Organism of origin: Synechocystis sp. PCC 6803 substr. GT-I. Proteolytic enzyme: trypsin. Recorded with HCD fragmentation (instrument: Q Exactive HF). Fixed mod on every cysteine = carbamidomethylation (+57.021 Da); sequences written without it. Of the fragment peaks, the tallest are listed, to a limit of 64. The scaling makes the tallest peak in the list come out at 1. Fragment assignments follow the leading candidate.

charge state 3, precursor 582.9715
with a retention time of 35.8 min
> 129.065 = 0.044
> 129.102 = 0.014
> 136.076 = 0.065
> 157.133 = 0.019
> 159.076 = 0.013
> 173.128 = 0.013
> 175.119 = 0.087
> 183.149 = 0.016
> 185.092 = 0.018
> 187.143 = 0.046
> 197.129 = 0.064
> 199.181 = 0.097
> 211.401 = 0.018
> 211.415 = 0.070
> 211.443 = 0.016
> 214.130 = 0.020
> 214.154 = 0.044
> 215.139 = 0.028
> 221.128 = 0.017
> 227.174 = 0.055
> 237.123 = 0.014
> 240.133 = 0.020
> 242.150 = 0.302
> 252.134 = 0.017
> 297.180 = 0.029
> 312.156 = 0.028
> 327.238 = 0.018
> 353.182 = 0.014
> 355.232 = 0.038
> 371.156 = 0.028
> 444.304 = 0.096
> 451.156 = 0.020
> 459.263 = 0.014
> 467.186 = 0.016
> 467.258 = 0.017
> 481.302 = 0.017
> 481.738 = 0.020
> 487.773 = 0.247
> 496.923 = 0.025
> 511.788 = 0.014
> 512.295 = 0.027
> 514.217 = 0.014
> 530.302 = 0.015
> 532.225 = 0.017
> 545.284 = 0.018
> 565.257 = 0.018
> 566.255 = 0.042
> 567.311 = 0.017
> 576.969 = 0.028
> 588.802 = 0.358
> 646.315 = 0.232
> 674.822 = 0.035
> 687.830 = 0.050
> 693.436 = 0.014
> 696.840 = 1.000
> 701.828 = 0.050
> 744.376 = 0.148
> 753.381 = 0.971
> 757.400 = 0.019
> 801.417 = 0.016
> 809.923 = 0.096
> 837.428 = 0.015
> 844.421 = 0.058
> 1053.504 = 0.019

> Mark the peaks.
129.065 is b2; 175.119 is y1; 187.143 is LT-CO internal; 197.129 is LT-H2O internal; 199.181 is IL-CO internal; 214.154 is a3; 215.139 is LT internal; 227.174 is IL internal; 242.150 is b3; 327.238 is a4; 355.232 is b4; 444.304 is y3; 487.773 is y8++; 545.284 is y9++; 576.969 is p-H2O+++; 588.802 is y10++; 646.315 is y11++; 687.830 is y12-H2O++; 696.840 is y12++; 744.376 is y13-H2O++; 753.381 is y13++; 757.400 is y6-NH3; 801.417 is y14-NH3++; 809.923 is y14++; 844.421 is y7-NH3

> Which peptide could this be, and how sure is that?
GAILTDSDLSNTDLRR 99%

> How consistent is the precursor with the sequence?
The m/z should be 582.9709 in theory, so the error is +1.1 ppm.

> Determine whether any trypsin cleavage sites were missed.
Yes, 1: after R15.

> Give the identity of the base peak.
The signal at m/z 696.840 corresponds to y12++, namely the last 12 residues (TDSDLSNTDLRR), charge 2+.

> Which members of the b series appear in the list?
b2, b3 and b4.